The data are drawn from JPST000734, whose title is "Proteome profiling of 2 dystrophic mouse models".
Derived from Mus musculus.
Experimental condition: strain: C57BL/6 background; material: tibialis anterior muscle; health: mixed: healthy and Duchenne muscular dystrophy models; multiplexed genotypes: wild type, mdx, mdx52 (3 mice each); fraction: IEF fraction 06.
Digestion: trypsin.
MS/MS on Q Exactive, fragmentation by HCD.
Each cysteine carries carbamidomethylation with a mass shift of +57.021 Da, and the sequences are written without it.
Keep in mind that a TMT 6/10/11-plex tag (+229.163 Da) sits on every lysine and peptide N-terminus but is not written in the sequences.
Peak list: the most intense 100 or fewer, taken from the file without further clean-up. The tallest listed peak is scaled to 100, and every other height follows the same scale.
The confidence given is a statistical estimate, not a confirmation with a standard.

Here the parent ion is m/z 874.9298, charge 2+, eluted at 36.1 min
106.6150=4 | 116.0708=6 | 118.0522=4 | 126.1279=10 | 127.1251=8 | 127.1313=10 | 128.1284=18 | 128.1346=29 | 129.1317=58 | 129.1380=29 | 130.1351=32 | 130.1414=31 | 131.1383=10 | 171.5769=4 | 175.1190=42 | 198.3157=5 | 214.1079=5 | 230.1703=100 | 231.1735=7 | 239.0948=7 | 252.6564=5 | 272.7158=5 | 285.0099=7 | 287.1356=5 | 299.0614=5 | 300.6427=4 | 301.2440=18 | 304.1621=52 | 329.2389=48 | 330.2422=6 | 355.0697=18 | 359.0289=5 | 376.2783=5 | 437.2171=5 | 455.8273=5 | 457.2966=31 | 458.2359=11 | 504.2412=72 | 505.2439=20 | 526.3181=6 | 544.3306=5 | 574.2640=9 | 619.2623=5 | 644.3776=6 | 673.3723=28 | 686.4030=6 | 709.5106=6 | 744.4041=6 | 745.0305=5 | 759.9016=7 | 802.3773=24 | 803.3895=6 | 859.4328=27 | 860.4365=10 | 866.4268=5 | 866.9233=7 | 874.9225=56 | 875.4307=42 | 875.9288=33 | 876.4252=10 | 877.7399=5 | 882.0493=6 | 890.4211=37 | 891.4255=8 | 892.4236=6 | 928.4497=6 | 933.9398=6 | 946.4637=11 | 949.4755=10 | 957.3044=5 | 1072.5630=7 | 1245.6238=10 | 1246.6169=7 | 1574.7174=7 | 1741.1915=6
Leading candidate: VQSEADSLADAEER
Confidence: 99%
Competing matches: none
Mods: only the fixed ones
Precursor mass error: +1.3 ppm
Share of listed intensity explained: 81%
Neutral mass: 1747.845 Da
Stretches of unproven order: L8-A9, A11-E12
Fragment assignments: 230.1703 is cleaved tag, 504.2412 is y4, 129.1317 is reporter ion, 874.9225 is precursor²⁺, 304.1621 is y2, 329.2389 is b1, 175.1190 is y1, 875.4307 is precursor²⁺+i, 890.4211 is y8, 875.9288 is precursor²⁺+2i, 130.1351 is reporter ion, 457.2966 is b2, 130.1414 is reporter ion, 128.1346 is reporter ion, 129.1380 is reporter ion, 673.3723 is b4, 859.4328 is b6, 505.2439 is y4+i, 128.1284 is reporter ion, 301.2440 is a1, 946.4637 is b7, 126.1279 is reporter ion, 131.1383 is reporter ion, 127.1313 is reporter ion, 860.4365 is b6+i, 1245.6238 is b10, 876.4252 is precursor²⁺+3i, 127.1251 is reporter ion, 891.4255 is y8+i, 1574.7174 is b13, 1246.6169 is b10+i, 866.9233 is precursor-NH3²⁺+i, 231.1735 is cleaved tag+i, 744.4041 is b5, 330.2422 is b1+i, 928.4497 is b7-H2O, 526.3181 is b3-H2O, 892.4236 is y8+2i, 544.3306 is b3, 619.2623 is y5, 866.4268 is precursor-NH3²⁺, 287.1356 is y2-NH3